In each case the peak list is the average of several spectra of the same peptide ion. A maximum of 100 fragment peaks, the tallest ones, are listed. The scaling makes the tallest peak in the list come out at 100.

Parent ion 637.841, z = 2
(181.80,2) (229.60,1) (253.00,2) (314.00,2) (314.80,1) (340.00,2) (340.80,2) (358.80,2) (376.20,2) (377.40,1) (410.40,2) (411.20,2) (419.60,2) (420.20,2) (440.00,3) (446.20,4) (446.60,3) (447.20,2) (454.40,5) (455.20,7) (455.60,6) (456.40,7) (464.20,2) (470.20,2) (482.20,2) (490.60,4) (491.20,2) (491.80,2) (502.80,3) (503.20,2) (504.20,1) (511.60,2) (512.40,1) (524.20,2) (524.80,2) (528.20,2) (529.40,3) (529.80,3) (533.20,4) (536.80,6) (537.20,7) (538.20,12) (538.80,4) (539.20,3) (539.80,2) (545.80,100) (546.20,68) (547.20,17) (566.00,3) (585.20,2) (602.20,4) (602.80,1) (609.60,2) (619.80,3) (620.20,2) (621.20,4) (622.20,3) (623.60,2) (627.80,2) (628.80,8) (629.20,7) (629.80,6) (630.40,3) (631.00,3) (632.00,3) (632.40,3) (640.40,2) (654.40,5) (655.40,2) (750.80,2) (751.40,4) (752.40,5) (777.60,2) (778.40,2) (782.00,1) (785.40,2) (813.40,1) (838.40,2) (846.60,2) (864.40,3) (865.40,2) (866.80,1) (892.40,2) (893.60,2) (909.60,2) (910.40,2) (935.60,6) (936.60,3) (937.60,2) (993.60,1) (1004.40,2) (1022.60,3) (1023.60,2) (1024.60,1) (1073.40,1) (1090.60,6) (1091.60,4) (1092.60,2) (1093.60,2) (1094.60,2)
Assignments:
411.20	y4+
470.20	a5+
538.20	b11-H2O++
545.80	y10++
628.80	precursor-H2O++
654.40	b6+
655.40	b6+ M+1
751.40	b7+
846.60	b8-H2O+
892.40	y8+
935.60	b9+
936.60	b9+ M+1
1022.60	b10+
1023.60	b10+ M+1
1090.60	y10+
1091.60	y10+ M+1
1093.60	b11+
1094.60	b11+ M+1
Putative IDs: {"ALPTDRPLASAY": "99%"}
Theoretical neutral mass: 1273.6667 Da | Bonds covered: 8 of 11 | Order not fixed by the main ion series: A1-L2, P3-T4, D5-R6

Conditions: Sampled organism(s): Danio rerio. Fragmentation was carried out by CID. Expect fragment mass errors of up to 0.5 m/z.